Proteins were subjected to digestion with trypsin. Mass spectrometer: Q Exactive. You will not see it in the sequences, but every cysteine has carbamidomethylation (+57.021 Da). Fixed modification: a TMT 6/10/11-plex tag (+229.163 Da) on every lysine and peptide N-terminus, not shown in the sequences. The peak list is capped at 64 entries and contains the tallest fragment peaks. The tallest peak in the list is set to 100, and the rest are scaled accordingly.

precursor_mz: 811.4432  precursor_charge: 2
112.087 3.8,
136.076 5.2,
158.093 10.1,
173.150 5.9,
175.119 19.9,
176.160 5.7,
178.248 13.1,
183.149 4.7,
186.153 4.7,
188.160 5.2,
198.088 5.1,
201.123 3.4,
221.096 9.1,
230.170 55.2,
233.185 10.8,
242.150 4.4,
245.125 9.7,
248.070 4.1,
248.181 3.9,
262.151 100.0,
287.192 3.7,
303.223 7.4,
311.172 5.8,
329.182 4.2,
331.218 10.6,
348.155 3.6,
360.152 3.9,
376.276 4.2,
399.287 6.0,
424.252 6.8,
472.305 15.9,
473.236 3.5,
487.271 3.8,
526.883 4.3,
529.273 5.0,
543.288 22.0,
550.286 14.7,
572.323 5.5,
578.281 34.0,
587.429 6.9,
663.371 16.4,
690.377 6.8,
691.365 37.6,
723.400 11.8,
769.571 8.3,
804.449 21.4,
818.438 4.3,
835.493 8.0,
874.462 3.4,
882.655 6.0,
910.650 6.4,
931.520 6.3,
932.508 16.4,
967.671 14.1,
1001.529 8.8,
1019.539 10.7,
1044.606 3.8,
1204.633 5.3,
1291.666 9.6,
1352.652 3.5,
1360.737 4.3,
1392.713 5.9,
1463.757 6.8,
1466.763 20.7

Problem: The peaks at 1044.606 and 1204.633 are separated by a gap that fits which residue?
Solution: It works out to 160.027, which fits cysteine (C) with carbamidomethylation (residue mass 160.031).

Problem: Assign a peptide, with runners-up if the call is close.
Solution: TSCIIQSILDSR
P(correct): 99%

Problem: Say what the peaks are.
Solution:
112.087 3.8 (imm R-NH3),
136.076 5.2 (unassigned),
158.093 10.1 (y_1-NH3),
173.150 5.9 (unassigned),
175.119 19.9 (y_1),
176.160 5.7 (unassigned),
178.248 13.1 (unassigned),
183.149 4.7 (unassigned),
186.153 4.7 (unassigned),
188.160 5.2 (unassigned),
198.088 5.1 (unassigned),
201.123 3.4 (internal SI),
221.096 9.1 (unassigned),
230.170 55.2 (cleaved tag),
233.185 10.8 (unassigned),
242.150 4.4 (internal IQ),
245.125 9.7 (y_2-NH3),
248.070 4.1 (internal SC),
248.181 3.9 (unassigned),
262.151 100.0 (y_2),
287.192 3.7 (unassigned),
303.223 7.4 (a_1),
311.172 5.8 (internal IQS-H2O),
329.182 4.2 (internal IQS),
331.218 10.6 (b_1),
348.155 3.6 (unassigned),
360.152 3.9 (y_3-NH3),
376.276 4.2 (unassigned),
399.287 6.0 (unassigned),
424.252 6.8 (unassigned),
472.305 15.9 (unassigned),
473.236 3.5 (y_4-NH3),
487.271 3.8 (unassigned),
526.883 4.3 (unassigned),
529.273 5.0 (unassigned),
543.288 22.0 (unassigned),
550.286 14.7 (a_3),
572.323 5.5 (unassigned),
578.281 34.0 (b_3),
587.429 6.9 (unassigned),
663.371 16.4 (a_4),
690.377 6.8 (y_6),
691.365 37.6 (b_4),
723.400 11.8 (unassigned),
769.571 8.3 (unassigned),
804.449 21.4 (b_5),
818.438 4.3 (y_7),
835.493 8.0 (unassigned),
874.462 3.4 (unassigned),
882.655 6.0 (unassigned),
910.650 6.4 (unassigned),
931.520 6.3 (y_8),
932.508 16.4 (b_6),
967.671 14.1 (unassigned),
1001.529 8.8 (b_7-H2O),
1019.539 10.7 (b_7),
1044.606 3.8 (y_9),
1204.633 5.3 (y_10),
1291.666 9.6 (y_11),
1352.652 3.5 (unassigned),
1360.737 4.3 (b_10),
1392.713 5.9 (unassigned),
1463.757 6.8 (unassigned),
1466.763 20.7 (unassigned)

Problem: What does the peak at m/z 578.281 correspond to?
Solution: The peak at m/z 578.281 belongs to b_3, i.e. the first 3 residues (TSC), charge 1+.

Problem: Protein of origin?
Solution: Fucose-1-phosphate guanylyltransferase (FPGT, O14772), residues 412 to 423.

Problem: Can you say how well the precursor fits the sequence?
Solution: With a calculated m/z of 811.4427, the error comes to +0.6 ppm.

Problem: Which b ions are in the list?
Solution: b1, b3, b4, b5, b6, b7 and b10.